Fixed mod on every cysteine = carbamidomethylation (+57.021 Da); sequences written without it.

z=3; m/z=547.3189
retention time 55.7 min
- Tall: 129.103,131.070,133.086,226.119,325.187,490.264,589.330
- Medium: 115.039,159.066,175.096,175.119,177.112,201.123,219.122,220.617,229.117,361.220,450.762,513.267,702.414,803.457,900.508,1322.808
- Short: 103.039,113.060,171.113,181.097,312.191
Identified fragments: 175.119 = y1 +R, 361.220 = y3 +VS, 490.264 = y4 +E, 589.330 = y5 +V, 702.414 = y6 +L, 803.457 = y7 +T, 900.508 = y8 +P, 450.762 = y8 2+, 312.191 = internal PTL, 325.187 = internal VPQ, 513.267 = internal PQVST
Sequence: KVPQVSTPTLVEVSR
Certainty: 99%
Elemental formula: C72H126N20O23
Precursor mass error: +2.7 ppm
Explained intensity: 41%
Cleavages seen: 7 of 14
Observed mass: 1638.935 Da

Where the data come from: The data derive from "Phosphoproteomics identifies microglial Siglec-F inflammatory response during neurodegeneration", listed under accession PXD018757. Sample from Mus musculus. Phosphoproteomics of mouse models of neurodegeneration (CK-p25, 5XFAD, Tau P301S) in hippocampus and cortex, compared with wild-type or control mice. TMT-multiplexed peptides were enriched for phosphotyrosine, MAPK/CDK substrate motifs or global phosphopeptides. Experimental condition: method: TMT labelled, phosphopeptide enrichment, LC-MS/MS. Protein cleavage by trypsin. Fragmentation was carried out by HCD.